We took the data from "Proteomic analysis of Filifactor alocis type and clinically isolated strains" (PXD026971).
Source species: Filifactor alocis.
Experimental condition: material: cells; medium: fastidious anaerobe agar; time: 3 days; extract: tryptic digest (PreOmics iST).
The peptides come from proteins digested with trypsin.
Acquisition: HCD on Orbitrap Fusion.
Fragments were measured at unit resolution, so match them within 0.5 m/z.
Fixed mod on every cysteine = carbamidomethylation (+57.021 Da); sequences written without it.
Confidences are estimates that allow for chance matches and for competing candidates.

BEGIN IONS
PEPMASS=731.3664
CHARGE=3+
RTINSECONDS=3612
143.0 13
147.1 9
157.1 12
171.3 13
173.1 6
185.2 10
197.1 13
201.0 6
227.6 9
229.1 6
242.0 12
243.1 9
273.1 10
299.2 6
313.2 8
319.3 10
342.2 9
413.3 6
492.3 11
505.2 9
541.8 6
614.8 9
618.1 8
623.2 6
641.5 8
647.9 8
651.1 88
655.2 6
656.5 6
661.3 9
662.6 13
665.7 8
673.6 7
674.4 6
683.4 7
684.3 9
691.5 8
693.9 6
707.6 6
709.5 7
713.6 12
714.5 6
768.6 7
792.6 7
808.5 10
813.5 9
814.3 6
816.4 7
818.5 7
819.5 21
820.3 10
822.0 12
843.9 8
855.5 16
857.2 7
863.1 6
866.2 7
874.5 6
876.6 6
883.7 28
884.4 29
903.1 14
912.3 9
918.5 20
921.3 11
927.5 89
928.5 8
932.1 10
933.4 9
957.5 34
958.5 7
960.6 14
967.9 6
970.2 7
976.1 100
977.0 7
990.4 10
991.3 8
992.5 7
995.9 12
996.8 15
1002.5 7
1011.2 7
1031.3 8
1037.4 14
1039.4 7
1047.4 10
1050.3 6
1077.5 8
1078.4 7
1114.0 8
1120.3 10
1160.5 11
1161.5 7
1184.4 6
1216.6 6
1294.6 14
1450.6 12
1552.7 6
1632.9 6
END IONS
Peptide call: AAVPSGASTGVYEAVELRDGDK (prob. 99%)
Theoretical neutral mass: 2191.0757 Da
Precursor error: +0.8 ppm
Bond coverage: 10 of 21
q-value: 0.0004
Taxon: Filifactor alocis
Peak identities:
976.1	y19^2
927.5	y18^2
651.1	y19^3
884.4	y17^2
918.5	y18-18^2
855.5	y16^2
1294.6	y11
143.0	b2
1450.6	y13
242.0	b3
319.3	y3
684.3	y20^3
147.1	y1
647.9	y11^2
1002.5	y9
623.2	b8-18